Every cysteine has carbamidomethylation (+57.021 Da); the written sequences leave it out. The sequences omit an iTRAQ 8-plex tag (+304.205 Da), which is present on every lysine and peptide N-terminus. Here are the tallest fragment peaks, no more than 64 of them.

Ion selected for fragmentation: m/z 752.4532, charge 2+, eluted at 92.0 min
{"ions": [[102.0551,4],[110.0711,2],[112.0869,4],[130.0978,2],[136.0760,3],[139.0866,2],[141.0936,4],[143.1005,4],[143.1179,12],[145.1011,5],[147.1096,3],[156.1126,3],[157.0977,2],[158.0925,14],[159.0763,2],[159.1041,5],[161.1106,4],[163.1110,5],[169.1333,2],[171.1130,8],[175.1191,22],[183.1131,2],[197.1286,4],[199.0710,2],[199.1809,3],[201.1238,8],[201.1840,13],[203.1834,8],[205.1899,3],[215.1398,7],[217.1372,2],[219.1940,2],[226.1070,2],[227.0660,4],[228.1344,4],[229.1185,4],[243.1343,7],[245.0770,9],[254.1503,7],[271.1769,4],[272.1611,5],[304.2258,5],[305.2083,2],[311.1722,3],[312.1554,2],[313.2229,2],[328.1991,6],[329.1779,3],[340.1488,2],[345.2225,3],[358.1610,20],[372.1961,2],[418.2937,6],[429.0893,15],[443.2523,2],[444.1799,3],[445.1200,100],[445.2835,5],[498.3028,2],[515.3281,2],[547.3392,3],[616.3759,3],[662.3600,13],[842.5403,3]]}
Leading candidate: LEDILTGLGLR, probability 0.99
Modified residues: only the fixed ones
Calculated monoisotopic mass: 1502.8975 Da
Precursor mass error: -3.8 ppm
Intensity explained: 21%
Cleavages seen: 7 of 10
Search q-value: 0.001
Neutral mass: 1502.892 Da
Residues the ladder does not order: G7-L8, G9-L10
Peak labels: 102.0551 Imm-E | 112.0869 Imm-R-NH3 | 158.0925 y1-NH3 | 175.1191 y1 | 271.1769 y2-NH3 | 305.2083 whole tag | 328.1991 y3-NH3 | 345.2225 y3 | 418.2937 b1 | 498.3028 y5-NH3 | 515.3281 y5 | 547.3392 b2 | 616.3759 y6 | 662.3600 b3 | 842.5403 y8

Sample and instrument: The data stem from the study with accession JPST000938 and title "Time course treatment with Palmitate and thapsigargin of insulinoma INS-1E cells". Sample origin: Rattus rattus. Recorded for this sample: material: INS-1E insulinoma cells; strain: INS-1E. Enzymatic digestion was performed using trypsin. Fragment spectra were generated by HCD and measured on LTQ Orbitrap Velos.